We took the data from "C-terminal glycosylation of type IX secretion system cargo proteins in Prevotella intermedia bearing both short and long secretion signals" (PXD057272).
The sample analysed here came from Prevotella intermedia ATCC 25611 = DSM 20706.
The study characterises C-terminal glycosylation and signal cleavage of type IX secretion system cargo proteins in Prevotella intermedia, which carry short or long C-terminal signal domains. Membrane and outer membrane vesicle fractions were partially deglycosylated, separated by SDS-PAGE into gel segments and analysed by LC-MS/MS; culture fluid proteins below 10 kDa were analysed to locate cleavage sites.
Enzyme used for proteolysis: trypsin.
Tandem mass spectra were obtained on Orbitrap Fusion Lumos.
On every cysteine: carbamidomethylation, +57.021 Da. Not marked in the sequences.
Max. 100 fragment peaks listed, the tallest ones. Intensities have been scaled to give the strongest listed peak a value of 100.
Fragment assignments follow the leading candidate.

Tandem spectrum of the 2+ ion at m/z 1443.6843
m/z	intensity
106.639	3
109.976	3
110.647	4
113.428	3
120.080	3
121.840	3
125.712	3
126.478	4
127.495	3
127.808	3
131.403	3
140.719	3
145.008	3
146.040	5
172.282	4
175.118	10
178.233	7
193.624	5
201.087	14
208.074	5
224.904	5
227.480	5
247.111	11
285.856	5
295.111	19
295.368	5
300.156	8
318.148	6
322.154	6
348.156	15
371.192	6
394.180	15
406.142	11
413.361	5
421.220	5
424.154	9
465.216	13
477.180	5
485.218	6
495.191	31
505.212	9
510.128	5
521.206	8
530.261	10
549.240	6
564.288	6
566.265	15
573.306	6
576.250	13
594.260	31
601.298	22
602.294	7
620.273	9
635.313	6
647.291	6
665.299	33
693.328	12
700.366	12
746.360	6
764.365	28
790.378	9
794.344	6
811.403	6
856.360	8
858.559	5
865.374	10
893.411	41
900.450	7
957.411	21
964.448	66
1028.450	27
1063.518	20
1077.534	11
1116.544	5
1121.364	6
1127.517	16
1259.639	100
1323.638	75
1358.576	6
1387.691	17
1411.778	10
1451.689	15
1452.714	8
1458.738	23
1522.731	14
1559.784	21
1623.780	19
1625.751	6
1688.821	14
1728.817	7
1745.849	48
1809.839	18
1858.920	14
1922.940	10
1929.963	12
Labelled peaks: 120.080 -> F immonium, 175.118 -> y_1, 201.087 -> b_2, 247.111 -> int. M[Oxidation]V, 295.111 -> int. FM[Oxidation], 300.156 -> int. AVE, 318.148 -> int. M[Oxidation]VA, 322.154 -> y_2, 348.156 -> b_3, 371.192 -> int. AVEA, 394.180 -> int. FM[Oxidation]V, 406.142 -> int. EFM[Oxidation]-H2O, 421.220 -> y_3-CH4SO, 424.154 -> int. EFM[Oxidation], 465.216 -> int. FM[Oxidation]VA, 477.180 -> b_4-H2O, 485.218 -> y_3, 495.191 -> b_4, 530.261 -> b_5-CH4SO, 566.265 -> a_5, 576.250 -> b_5-H2O, 594.260 -> b_5, 601.298 -> b_6-CH4SO, 647.291 -> b_6-H2O, 665.299 -> b_6, 700.366 -> b_7-CH4SO, 746.360 -> b_7-H2O, 764.365 -> b_7, 856.360 -> y_6, 893.411 -> b_8, 900.450 -> b_9-CH4SO, 957.411 -> y_7, 964.448 -> b_9, 1028.450 -> y_8, 1063.518 -> y_9-CH4SO, 1077.534 -> b_10, 1116.544 -> b_11-H2O, 1127.517 -> y_9, 1259.639 -> y_11-CH4SO, 1323.638 -> y_11, 1387.691 -> y_12-CH4SO, 1451.689 -> y_12, 1458.738 -> y_13-CH4SO, 1522.731 -> y_13, 1559.784 -> y_14-CH4SO, 1623.780 -> y_14, 1688.821 -> y_15-CH4SO, 1745.849 -> y_16-CH4SO, 1809.839 -> y_16, 1858.920 -> b_18, 1922.940 -> y_17, 1929.963 -> b_19
Likeliest peptide: AEFM[Oxidation]VAVEALGETAQPVVATQNEYM[Oxidation]R
Confidence in the match: 0.99
Not ruled out: n/a
Elemental formula: C124H196N32O43S2
Error: -1.2 ppm
Matched intensity: 80%
Bonds covered: 20 of 25
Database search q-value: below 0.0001